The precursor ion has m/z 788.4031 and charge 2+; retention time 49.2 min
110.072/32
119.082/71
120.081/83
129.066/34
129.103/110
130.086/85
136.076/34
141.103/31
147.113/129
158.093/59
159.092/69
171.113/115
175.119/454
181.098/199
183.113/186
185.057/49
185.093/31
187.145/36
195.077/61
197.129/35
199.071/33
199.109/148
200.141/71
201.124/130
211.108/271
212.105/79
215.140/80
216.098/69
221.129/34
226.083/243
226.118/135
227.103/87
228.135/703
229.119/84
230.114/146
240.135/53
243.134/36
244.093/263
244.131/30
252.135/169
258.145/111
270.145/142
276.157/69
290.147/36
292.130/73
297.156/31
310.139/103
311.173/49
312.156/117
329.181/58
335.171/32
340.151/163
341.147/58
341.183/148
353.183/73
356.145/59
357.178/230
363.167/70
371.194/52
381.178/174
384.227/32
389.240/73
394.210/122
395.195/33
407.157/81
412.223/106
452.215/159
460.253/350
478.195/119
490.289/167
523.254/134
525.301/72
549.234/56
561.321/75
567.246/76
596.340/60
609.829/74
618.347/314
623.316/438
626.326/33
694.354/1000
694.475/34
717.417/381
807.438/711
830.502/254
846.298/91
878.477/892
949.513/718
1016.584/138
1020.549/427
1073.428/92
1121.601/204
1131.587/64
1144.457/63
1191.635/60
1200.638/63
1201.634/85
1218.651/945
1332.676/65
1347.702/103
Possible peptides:
* INEPTAAAIAYGLDR selected as M+1 (0.90)
Modifications: none; Intensity explained: 66%; Precursor neutral mass: 1574.792 Da (M+1 peak)
Marked peaks: 136.076 (imm Y), 158.093 (y1-17), 171.113 (internal GL), 175.119 (y1), 181.098 (internal PT-18), 199.109 (internal PT), 200.141 (a2), 201.124 (internal LD-28), 211.108 (b2-17), 216.098 (internal NE-28), 226.083 (internal NE-18), 226.118 (internal TAA-18), 227.103 (internal EP), 228.135 (b2), 229.119 (internal LD), 244.093 (internal NE), 244.131 (internal TAA), 252.135 (internal PTA-18), 270.145 (internal PTA), 290.147 (y2), 292.130 (internal AYG), 329.181 (a3), 340.151 (b3-17), 341.147 (internal NEP), 341.183 (internal PTAA), 357.178 (b3), 412.223 (internal PTAAA), 460.253 (y4), 525.301 (internal PTAAAI), 609.829 (y12^2), 623.316 (y5), 694.354 (y6), 807.438 (y7), 878.477 (y8), 949.513 (y9), 1020.549 (y10), 1121.601 (y11), 1200.638 (y12-18), 1201.634 (y12-17), 1218.651 (y12), 1347.702 (y13)

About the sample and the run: Sample source (organism): Homo sapiens. The data were collected using HCD fragmentation.